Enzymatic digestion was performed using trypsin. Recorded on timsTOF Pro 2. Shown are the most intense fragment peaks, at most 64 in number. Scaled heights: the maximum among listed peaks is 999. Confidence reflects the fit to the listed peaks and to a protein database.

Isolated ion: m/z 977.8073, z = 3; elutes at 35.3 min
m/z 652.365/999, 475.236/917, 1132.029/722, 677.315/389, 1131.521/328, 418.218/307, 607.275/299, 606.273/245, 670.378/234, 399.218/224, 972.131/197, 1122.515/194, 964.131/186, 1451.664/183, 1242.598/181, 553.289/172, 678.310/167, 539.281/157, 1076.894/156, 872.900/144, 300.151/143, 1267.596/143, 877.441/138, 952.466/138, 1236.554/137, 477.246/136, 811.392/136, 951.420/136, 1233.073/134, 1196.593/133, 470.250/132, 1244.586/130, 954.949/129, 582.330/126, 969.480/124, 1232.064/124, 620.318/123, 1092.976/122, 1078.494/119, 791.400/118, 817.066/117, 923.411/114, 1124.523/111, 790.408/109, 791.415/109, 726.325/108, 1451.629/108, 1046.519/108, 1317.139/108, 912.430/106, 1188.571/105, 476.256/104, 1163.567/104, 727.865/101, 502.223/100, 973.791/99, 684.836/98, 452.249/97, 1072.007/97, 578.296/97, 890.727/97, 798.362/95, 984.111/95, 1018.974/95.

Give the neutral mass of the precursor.
It comes to 2930.400 Da, via (m/z − 1.00728) × 3.

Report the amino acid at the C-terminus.
Arginine (R).

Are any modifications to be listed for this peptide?
Yep: carbamidomethylation on C20.

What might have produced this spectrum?
EVAVASLPQQDQTLSQGTQC(cam)LAMGWGR 99%

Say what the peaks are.
* 418.218 = y3
* 475.236 = y4
* 606.273 = y5
* 677.315 = y6
* 790.408 = y7
* 1078.494 = y9
* 1236.554 = y11
* 1451.664 = y13
* 726.325 = y13²⁺
* 954.949 = y17²⁺
* 1018.974 = y18²⁺
* 1131.521 = y20²⁺
* 300.151 = b3
* 399.218 = b4
* 670.378 = b7
* 1122.515 = y20-H2O²⁺
* 452.249 = b5-H2O
* 539.281 = b6-H2O
* 652.365 = b7-H2O
* 972.131 = p-NH3³⁺
* 791.415 = y7+i
* 1132.029 = y20²⁺+i

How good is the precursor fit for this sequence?
A theoretical m/z of 977.8078 puts the error at -0.5 ppm.

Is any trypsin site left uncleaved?
None were missed.

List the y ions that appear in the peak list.
y3, y4, y5, y6, y7, y9, y11, y13, y17, y18 and y20.